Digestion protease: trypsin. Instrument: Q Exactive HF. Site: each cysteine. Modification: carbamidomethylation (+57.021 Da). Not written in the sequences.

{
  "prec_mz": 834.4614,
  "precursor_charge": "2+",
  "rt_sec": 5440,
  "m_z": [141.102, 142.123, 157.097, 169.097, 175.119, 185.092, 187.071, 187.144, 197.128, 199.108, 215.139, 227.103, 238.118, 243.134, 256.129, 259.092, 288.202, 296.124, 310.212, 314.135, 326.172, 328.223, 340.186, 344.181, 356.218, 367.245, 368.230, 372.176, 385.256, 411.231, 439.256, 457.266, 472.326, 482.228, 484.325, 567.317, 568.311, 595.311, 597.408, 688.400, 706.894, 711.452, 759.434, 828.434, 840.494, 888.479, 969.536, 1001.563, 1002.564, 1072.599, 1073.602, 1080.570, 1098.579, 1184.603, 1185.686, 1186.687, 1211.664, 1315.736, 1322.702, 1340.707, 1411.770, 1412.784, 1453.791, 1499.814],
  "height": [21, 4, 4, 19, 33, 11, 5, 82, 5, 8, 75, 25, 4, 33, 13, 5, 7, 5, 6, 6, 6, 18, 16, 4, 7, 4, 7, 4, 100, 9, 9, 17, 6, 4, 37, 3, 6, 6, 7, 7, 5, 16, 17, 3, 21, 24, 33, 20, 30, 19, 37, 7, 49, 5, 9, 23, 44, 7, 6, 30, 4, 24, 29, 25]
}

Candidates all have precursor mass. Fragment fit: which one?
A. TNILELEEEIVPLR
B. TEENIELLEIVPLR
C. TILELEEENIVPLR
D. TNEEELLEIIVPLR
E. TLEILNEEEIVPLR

C (TILELEEENIVPLR).

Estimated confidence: secure
Explained peaks: 175.119 = y1; 288.202 = y2; 385.256 = y3; 484.325 = y4; 597.408 = y5; 711.452 = y6; 840.494 = y7; 969.536 = y8; 1098.579 = y9; 1211.664 = y10; 1340.707 = y11; 1453.791 = y12; 215.139 = b2; 328.223 = b3; 457.266 = b4; 828.434 = b7; 1184.603 = b10; 367.245 = y3-H2O; 368.230 = y3-NH3; 1080.570 = y9-H2O; 1322.702 = y11-H2O; 197.128 = b2-H2O; 310.212 = b3-H2O; 439.256 = b4-H2O; 187.144 = a2; 243.134 = int. LE; 259.092 = int. EE; 356.218 = int. ILE; 372.176 = int. ELE
Probable second peptide in the scan: APSPELALEASEAIIR (2+, m/z 833.95): 169.097 = b2; 256.129 = b3; 472.326 = y4; 482.228 = b5; 595.311 = b6; 688.400 = y6; 759.434 = y7; 888.479 = y8; 1001.563 = y9; 1072.599 = y10; 1185.686 = y11; 1411.770 = y13